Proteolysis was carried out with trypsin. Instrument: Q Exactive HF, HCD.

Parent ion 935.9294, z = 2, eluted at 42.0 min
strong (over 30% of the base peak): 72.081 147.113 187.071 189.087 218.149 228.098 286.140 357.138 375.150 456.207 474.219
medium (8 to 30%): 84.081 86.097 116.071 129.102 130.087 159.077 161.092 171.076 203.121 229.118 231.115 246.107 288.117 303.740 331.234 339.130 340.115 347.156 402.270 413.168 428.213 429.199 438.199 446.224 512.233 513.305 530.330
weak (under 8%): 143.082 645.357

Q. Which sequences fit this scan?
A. STGEVMGTADNYDQALAK, 0.99

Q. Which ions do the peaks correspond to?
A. 72.081 (Imm-V), 84.081 (Imm-K-NH3), 86.097 (Imm-L/I), 129.102 (y1-H2O), 130.087 (y1-NH3), 147.113 (y1), 159.077 (internal TG), 161.092 (a2), 171.076 (b2-H2O), 187.071 (internal GE), 189.087 (b2), 203.121 (internal VM-CO), 218.149 (y2), 228.098 (b3-H2O), 229.118 (internal EV), 231.115 (internal VM), 246.107 (b3), 286.140 (internal GEV), 288.117 (internal TGE), 331.234 (y3), 347.156 (a4), 357.138 (b4-H2O), 375.150 (b4), 402.270 (y4), 428.213 (internal DQAL), 446.224 (a5), 456.207 (b5-H2O), 474.219 (b5), 513.305 (y5-NH3), 530.330 (y5), 645.357 (y6)

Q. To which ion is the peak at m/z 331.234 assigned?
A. The identity of the m/z 331.234 peak is y3: the last 3 residues (LAK), charge 1+.